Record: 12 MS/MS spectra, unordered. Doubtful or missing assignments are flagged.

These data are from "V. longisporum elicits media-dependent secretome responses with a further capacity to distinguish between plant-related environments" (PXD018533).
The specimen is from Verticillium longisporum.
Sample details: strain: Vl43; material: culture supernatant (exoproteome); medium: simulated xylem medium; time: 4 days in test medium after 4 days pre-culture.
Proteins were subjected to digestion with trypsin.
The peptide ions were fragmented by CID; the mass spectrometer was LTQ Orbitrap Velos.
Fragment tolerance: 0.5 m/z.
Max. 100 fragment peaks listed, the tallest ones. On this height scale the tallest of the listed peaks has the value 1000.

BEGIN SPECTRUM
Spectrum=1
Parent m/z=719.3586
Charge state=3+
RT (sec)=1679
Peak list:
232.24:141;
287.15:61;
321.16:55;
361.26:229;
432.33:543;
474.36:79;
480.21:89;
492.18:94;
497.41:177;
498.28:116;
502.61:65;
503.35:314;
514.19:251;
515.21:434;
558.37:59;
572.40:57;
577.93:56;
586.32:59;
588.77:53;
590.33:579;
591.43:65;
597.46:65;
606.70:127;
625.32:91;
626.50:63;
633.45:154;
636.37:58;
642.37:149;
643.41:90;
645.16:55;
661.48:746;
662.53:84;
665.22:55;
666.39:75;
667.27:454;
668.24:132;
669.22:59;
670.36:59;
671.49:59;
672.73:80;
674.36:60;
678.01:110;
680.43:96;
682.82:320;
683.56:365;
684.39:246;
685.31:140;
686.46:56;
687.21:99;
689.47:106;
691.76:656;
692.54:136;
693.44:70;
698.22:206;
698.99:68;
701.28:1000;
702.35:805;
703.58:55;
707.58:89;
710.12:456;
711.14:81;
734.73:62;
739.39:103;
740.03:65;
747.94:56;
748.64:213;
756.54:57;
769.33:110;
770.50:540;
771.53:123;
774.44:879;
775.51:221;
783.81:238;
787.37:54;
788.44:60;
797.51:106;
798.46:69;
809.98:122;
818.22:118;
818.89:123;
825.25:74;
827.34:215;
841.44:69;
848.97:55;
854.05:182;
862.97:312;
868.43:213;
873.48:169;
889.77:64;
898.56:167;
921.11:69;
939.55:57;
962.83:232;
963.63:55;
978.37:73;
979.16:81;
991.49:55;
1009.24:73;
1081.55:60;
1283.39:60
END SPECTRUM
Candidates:
#1 VTDNKPAAAN(+0.98)NDAVLASAAEGR [low, 60%]
#2 VTDNKPAAANN(+0.98)DAVLASAAEGR [very low, 35%]
The site of the modification is ambiguous.
Annotation for the leading candidate: {"y(2)": 232.24, "y(3)": 361.26, "y(4)": 432.33, "y(5)": 503.35, "b(5)": 558.37, "y(6)-H2O": 572.40, "y(6)": 590.33, "y(6) iso1": 591.43, "b(12)++": 606.70, "b(13)-H2O++": 633.45, "b(13)++": 642.37, "y(7)": 661.48, "y(7) iso1": 662.53, "y(14)++": 680.43, "b(14)++": 691.76, "b(15)-H2O++": 739.39, "b(15)++": 748.64, "y(8)-H2O": 756.54, "y(8)": 774.44, "y(8) iso1": 775.51, "b(16)++": 783.81, "b(8)": 797.51, "b(8) iso1": 798.46, "b(17)++": 827.34, "b(18)-H2O++": 854.05, "b(18)++": 862.97, "b(9)": 868.43, "y(9)": 873.48, "b(19)++": 898.56, "y(19)++": 921.11, "b(21)++": 991.49}

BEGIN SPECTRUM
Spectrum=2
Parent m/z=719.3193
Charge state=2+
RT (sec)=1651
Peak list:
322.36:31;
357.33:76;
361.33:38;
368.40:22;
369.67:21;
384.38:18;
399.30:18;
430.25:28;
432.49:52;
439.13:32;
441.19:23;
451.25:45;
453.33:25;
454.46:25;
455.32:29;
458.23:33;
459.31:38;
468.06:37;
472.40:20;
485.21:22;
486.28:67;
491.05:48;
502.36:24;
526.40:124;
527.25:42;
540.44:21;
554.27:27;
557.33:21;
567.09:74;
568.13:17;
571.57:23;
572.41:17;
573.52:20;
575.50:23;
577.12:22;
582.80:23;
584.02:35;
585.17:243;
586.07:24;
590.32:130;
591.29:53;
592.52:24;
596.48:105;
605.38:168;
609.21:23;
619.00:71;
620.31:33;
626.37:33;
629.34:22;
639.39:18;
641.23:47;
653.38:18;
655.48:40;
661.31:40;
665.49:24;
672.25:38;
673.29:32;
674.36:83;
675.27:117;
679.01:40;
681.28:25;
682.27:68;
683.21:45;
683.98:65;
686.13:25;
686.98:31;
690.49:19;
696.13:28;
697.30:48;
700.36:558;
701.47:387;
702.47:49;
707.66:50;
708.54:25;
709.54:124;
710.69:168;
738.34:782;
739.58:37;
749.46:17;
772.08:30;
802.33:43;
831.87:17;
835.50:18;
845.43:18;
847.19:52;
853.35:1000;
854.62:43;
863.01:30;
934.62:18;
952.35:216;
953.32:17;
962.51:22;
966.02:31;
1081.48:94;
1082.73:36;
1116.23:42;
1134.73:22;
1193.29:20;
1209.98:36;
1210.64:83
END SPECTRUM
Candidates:
#1 VQ(+0.98)QEVDPDGM(+15.99)FR [low, 55%]
#2 VQQ(+0.98)EVDPDGM(+15.99)FR [low, 40%]
The site of the modification is ambiguous.
Annotation for the leading candidate: {"b(3)": 357.33, "y(3)-H2O": 451.25, "a(4)": 458.23, "b(4)": 486.28, "y(4)": 526.40, "y(4) iso1": 527.25, "a(5)": 557.33, "b(5)": 585.17, "b(5) iso1": 586.07, "y(10)-H2O++": 596.48, "y(10)++": 605.38, "y(5)": 641.23, "b(6)-H2O": 682.27, "b(6)": 700.36, "y(6)": 738.34, "y(7)": 853.35, "y(8)": 952.35, "y(8) iso1": 953.32, "y(9)": 1081.48}

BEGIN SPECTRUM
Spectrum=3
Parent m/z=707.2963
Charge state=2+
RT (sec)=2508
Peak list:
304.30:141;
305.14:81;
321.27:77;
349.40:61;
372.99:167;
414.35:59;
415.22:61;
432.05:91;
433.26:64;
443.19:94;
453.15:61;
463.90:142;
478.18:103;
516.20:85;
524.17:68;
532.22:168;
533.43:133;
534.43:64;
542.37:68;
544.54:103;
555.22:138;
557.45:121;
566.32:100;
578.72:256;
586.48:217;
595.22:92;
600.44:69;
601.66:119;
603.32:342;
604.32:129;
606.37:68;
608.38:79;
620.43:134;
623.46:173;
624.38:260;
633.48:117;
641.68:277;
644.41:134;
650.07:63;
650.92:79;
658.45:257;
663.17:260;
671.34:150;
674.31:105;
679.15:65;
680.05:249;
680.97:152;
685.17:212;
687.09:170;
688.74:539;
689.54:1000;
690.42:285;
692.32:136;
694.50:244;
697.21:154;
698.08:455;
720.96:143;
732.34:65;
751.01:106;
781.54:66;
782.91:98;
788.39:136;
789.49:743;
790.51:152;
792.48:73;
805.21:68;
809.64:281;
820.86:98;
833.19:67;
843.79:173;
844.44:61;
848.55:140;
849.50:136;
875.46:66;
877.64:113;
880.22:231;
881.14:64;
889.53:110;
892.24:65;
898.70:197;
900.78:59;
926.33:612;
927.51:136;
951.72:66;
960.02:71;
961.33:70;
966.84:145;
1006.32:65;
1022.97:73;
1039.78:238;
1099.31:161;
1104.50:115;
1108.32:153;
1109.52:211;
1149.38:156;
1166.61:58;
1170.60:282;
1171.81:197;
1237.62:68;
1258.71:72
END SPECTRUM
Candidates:
#1 C(+57.02)N(-17.03)SGNFANLYDR [very low, 30%]
#2 C(+57.02)NSGN(-17.03)FANLYDR [very low, 5%]
The site of the modification is ambiguous.
Annotation for the leading candidate: {"y(3)": 453.15, "b(5)": 516.20, "y(4)": 566.32, "y(10)++": 578.72, "b(6)": 663.17, "prec-H2O++": 698.08, "b(9)": 961.33}

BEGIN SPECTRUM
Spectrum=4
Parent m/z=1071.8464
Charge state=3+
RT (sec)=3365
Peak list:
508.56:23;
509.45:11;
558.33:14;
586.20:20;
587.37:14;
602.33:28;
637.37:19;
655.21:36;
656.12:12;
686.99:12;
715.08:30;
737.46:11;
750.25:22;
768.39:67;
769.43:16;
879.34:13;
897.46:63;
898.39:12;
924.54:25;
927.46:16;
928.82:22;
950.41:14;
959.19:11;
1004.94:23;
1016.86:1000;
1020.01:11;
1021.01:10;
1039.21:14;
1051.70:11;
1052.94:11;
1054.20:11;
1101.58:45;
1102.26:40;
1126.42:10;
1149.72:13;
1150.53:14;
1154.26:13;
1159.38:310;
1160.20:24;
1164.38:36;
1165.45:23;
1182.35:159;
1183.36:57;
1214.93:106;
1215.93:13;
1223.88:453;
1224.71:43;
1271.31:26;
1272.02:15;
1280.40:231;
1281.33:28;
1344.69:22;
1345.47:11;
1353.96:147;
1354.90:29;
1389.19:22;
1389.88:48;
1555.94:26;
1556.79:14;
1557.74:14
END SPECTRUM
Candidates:
#1 SDYAAFIEN(+0.98)GIPSGGLFTGAEVPKTEEEQR [high, 85%]
Share of listed intensity explained: 79% | Order taken from the database: S1-A4, G10-I11, P12-S13, G14-R30
Annotation: {"b(6)": 655.21, "b(6) iso1": 656.12, "b(7)-H2O": 750.25, "b(7)": 768.39, "b(7) iso1": 769.43, "b(8)": 897.46, "b(8) iso1": 898.39, "y(17)++": 924.54, "y(19)++": 1016.86, "y(21)++": 1101.58, "y(22)++": 1159.38, "b(11)": 1182.35, "b(11) iso1": 1183.36, "y(23)-H2O++": 1214.93, "y(23)++": 1223.88, "y(24)-H2O++": 1271.31, "y(24)++": 1280.40, "y(25)-H2O++": 1344.69, "y(25)++": 1353.96, "y(26)++": 1389.19}

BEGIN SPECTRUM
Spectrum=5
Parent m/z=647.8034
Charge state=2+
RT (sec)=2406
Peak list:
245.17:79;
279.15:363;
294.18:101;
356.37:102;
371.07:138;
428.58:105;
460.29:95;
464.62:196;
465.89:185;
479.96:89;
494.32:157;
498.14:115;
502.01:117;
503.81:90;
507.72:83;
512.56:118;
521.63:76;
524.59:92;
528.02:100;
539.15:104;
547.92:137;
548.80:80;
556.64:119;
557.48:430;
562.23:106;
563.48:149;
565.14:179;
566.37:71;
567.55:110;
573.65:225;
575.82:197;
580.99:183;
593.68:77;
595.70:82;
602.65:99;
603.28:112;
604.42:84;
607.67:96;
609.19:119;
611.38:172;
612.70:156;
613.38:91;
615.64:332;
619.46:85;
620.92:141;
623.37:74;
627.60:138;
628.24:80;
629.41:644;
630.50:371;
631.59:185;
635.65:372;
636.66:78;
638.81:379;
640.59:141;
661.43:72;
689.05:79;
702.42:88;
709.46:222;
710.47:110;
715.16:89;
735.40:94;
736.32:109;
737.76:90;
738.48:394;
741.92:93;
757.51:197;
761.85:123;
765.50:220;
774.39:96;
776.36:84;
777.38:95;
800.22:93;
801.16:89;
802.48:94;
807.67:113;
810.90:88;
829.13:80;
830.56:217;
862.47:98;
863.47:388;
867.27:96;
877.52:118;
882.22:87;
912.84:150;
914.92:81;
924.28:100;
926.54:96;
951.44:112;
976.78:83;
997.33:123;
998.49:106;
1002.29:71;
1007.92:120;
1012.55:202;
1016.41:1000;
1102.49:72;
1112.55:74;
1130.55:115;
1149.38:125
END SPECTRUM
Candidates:
#1 AVTVGEC(+57.02)LGEPY [very low, 35%]
Annotation: {"y(2)": 279.15, "b(6)": 557.48, "prec-H2O++": 638.81, "y(6)": 738.48, "b(8)": 830.56, "b(10)": 1016.41}

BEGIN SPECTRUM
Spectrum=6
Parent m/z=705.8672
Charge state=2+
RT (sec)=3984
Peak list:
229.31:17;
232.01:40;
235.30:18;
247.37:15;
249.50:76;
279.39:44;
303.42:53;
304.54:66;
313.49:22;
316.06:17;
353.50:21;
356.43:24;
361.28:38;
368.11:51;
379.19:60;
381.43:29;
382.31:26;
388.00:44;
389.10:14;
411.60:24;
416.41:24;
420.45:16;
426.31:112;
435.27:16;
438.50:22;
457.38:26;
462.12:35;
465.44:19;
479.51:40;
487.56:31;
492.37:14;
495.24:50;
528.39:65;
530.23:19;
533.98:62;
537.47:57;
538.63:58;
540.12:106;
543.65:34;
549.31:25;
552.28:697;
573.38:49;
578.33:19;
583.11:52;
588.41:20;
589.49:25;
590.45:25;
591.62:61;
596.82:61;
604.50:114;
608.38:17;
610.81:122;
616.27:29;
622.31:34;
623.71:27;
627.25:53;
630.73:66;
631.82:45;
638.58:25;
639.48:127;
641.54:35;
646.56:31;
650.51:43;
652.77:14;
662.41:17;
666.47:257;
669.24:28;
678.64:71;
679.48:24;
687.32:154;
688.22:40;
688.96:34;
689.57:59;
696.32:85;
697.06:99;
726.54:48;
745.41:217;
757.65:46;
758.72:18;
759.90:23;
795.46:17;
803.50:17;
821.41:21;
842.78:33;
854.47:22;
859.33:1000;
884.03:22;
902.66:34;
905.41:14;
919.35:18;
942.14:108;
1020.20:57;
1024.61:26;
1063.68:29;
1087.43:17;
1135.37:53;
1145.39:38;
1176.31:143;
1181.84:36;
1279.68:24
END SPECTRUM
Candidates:
#1 DLPLINPNWLTD [high, 95%]
Share of listed intensity explained: 39% | Order taken from the database: D1-I5, P7-W9, T11-D12
Annotation: {"b(5)": 552.28, "b(6)": 666.47, "prec-H2O++": 697.06, "y(6) or b(7)-H2O": 745.41, "y(7)": 859.33, "b(9)": 1063.68, "b(10)": 1176.31}

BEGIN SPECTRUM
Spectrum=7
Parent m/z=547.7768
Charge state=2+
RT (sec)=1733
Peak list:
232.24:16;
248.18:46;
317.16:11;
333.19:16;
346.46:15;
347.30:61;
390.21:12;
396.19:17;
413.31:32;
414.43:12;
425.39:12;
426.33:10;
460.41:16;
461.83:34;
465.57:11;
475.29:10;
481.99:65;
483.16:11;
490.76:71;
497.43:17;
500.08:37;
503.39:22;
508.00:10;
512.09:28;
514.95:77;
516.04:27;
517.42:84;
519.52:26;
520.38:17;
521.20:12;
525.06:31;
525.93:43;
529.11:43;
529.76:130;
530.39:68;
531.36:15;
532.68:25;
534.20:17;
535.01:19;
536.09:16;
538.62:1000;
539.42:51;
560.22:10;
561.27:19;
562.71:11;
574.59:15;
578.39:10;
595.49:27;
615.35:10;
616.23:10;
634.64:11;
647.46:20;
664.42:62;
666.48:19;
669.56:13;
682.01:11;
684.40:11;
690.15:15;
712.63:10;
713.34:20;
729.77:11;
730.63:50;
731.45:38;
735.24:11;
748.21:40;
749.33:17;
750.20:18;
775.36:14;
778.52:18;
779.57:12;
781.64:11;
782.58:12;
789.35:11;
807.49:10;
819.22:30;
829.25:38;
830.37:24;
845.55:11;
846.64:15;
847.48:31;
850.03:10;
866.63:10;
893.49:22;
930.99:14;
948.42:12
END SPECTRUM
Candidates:
#1 GGSN(+0.98)NFGIVTK [moderate, 80%]
#2 GGSNN(+0.98)FGIVTK [very low, 20%]
The site of the modification is ambiguous.
Annotation for the leading candidate: {"y(2)": 248.18, "y(3)": 347.30, "b(5)-H2O": 413.31, "b(5)-H2O iso1": 414.43, "y(9)++": 490.76, "y(5)": 517.42, "prec-H2O++": 538.62, "y(6)": 664.42, "b(9)": 847.48, "y(8)": 893.49}

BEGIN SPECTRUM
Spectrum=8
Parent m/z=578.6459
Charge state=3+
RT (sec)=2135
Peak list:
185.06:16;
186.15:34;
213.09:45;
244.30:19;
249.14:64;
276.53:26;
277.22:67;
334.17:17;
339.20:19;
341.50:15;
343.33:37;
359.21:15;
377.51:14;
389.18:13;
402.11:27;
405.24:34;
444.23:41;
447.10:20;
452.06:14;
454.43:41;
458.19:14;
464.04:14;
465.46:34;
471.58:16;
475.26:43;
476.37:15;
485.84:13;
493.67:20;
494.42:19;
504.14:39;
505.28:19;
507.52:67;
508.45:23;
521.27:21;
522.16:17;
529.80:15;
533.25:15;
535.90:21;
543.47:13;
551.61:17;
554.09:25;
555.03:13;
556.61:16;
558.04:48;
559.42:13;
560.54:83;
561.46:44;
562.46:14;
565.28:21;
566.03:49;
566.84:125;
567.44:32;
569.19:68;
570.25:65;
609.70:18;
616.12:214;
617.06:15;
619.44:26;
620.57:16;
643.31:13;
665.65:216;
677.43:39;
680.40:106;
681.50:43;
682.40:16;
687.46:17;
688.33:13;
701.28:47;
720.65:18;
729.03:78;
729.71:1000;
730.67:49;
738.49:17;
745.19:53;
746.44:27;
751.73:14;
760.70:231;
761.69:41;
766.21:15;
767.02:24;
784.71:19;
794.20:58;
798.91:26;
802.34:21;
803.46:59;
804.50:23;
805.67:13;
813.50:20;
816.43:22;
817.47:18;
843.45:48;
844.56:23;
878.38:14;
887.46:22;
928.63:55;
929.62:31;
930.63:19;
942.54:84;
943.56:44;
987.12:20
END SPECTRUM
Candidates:
#1 FQ(+0.98)GAVTNKPLGVTSWK [high, 95%]
Share of listed intensity explained: 36% | Order taken from the database: F1-Q2, G3-A4, N7-K8, P9-L10, G11-V12, T13-K16
Annotation: {"a(2)": 249.14, "b(2)": 277.22, "b(4)": 405.24, "y(4)": 521.27, "y(10)++": 565.28, "y(11)++": 616.12, "y(12)++": 665.65, "y(6)": 677.43, "y(14)++": 729.71, "y(8)": 887.46}

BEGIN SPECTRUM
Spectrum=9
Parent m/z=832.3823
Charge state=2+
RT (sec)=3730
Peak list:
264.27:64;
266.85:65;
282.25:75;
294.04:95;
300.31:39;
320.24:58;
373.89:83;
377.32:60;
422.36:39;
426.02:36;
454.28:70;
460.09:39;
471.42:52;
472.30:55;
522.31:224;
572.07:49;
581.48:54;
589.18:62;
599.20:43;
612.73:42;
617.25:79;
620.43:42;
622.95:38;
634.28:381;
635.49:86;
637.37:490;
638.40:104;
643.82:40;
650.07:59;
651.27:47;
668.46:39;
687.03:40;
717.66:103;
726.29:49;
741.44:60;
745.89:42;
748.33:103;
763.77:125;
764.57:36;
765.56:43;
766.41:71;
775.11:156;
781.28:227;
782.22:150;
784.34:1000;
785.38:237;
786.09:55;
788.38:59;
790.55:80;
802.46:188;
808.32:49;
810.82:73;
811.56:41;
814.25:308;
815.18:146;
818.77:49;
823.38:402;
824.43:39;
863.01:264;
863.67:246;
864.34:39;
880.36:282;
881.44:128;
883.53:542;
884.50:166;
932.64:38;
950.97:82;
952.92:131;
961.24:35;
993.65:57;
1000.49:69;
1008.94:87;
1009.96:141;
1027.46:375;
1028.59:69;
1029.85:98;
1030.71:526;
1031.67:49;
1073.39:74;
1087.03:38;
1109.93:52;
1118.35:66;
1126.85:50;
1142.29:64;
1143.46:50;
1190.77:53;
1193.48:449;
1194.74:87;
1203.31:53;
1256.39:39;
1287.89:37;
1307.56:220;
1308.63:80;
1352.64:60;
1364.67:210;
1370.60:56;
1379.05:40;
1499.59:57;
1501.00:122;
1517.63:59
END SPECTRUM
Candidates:
#1 DPSGNYFVFN(+0.98)DIFK [very high, 99%]
Share of listed intensity explained: 57% | Order taken from the database: P2-S3, D11-I12
Annotation: {"b(3)-H2O": 282.25, "y(2)": 294.04, "b(5)-NH3": 454.28, "y(4)": 522.31, "b(6)-NH3": 617.25, "b(6)": 634.28, "y(5)": 637.37, "y(5) iso1": 638.40, "y(6)-H2O": 766.41, "y(13)++": 775.11, "b(7)": 781.28, "y(6)": 784.34, "y(6) iso1": 785.38, "prec-H2O++": 823.38, "b(8)": 880.36, "b(8) iso1": 881.44, "y(7)": 883.53, "y(7) iso1": 884.50, "b(9)": 1027.46, "b(9) iso1": 1028.59, "y(8)": 1030.71, "y(8) iso1": 1031.67, "y(9)": 1193.48, "y(10)": 1307.56, "y(10) iso1": 1308.63, "b(12)-H2O": 1352.64, "y(11)": 1364.67, "b(12)": 1370.60, "b(13)-H2O": 1499.59, "b(13)": 1517.63}

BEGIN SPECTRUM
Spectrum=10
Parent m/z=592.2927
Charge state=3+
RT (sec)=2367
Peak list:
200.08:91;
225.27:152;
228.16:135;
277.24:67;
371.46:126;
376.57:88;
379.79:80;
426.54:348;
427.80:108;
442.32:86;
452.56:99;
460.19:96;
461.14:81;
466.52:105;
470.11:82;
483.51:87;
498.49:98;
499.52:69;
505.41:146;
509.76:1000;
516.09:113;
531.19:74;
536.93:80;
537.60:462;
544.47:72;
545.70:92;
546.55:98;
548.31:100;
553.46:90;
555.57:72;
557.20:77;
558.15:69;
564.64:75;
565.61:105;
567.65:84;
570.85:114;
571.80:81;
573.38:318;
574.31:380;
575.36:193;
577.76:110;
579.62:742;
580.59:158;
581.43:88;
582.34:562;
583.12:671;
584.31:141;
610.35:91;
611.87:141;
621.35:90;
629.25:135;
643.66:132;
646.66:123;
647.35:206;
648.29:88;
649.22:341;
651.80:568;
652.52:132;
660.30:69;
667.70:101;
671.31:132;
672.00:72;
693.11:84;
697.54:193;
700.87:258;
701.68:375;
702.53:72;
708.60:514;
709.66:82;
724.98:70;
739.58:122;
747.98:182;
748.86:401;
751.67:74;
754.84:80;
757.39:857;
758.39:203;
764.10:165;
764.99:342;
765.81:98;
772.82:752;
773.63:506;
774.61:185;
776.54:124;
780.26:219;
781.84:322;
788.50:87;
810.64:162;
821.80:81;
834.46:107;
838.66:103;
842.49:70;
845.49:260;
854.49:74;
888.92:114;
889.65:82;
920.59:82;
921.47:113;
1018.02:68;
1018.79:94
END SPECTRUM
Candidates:
#1 IDVDWEYPNTPALNK [very low, 25%]
Annotation: {"y(8)++": 427.80, "b(8)++ or y(9)++": 509.76, "b(5)": 629.25, "b(12)++": 701.68, "b(13)-H2O++": 748.86, "y(7)": 757.39, "y(8)": 854.49, "b(7)": 921.47}

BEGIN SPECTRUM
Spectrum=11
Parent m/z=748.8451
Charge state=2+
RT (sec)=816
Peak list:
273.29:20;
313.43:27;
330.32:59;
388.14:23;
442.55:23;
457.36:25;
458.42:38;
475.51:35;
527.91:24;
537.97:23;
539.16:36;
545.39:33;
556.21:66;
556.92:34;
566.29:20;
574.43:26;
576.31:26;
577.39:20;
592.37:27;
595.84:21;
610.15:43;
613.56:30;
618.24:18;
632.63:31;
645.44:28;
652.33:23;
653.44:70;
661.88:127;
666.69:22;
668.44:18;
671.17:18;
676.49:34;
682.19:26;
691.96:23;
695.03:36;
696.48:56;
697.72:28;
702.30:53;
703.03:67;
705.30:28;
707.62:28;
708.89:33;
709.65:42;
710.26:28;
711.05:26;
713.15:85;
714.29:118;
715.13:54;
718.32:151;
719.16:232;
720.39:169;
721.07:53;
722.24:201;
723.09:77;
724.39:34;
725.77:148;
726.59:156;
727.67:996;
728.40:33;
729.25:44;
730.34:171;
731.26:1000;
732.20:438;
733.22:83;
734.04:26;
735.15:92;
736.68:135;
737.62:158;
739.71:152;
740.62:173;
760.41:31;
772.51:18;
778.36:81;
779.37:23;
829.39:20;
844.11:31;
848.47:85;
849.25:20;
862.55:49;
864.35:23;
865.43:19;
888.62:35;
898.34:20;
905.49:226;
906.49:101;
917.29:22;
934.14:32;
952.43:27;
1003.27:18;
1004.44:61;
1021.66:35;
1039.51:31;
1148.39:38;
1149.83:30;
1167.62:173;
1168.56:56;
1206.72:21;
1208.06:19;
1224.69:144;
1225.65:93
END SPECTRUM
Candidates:
#1 SSSSGSVGESSSKGPR(+0.98) [moderate, 80%]
Annotation: {"y(2)": 273.29, "y(3)": 330.32, "b(5)-H2O": 388.14, "y(4)": 458.42, "y(5)": 545.39, "b(7)-H2O": 574.43, "b(7)": 592.37, "y(7)": 719.16, "prec-H2O++": 739.71, "b(9)-H2O": 760.41, "b(9)": 778.36, "b(9) iso1": 779.37, "y(8)": 848.47, "y(9)": 905.49, "y(9) iso1": 906.49, "b(11)": 952.43, "b(12)": 1039.51, "b(13)": 1167.62, "b(13) iso1": 1168.56, "b(14)-H2O": 1206.72, "b(14)": 1224.69, "b(14) iso1": 1225.65}

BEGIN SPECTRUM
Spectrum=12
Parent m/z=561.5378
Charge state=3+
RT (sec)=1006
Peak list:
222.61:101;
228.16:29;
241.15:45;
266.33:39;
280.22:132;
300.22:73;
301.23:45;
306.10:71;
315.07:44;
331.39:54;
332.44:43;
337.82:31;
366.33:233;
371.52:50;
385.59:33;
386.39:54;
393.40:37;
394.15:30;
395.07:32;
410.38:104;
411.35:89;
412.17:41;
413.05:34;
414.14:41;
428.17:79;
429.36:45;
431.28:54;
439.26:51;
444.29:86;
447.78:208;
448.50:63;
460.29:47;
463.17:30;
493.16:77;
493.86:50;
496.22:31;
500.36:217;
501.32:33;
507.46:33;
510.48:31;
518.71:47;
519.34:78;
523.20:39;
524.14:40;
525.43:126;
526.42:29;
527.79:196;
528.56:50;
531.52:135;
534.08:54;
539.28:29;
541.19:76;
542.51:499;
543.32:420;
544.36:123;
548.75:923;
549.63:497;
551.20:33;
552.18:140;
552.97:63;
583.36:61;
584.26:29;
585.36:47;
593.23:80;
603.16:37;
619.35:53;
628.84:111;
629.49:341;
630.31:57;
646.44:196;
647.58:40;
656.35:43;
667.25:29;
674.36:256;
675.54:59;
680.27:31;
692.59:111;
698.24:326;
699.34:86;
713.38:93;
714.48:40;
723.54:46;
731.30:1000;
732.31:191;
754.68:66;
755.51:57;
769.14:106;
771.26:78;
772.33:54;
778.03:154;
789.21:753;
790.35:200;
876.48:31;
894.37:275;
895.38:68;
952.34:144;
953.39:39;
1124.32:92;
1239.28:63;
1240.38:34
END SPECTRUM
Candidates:
#1 C(+39.99)RAEEC(+57.02)YGDDC(+57.02)HK [moderate, 65%]
Annotation: {"y(3)++": 222.61, "y(4)++": 280.22, "b(2)": 300.22, "y(6)++": 366.33, "y(3)": 444.29, "y(7)++": 447.78, "b(4)": 500.36, "b(4) iso1": 501.32, "y(8)++": 527.79, "b(5)": 629.49, "b(5) iso1": 630.31, "y(5)": 674.36, "y(5) iso1": 675.54, "y(11)++": 692.59, "y(6)": 731.30, "y(6) iso1": 732.31, "b(12)++": 769.14, "b(6)": 789.21, "b(6) iso1": 790.35, "y(7)": 894.37, "y(7) iso1": 895.38, "b(7)": 952.34, "b(7) iso1": 953.39, "b(9)": 1124.32}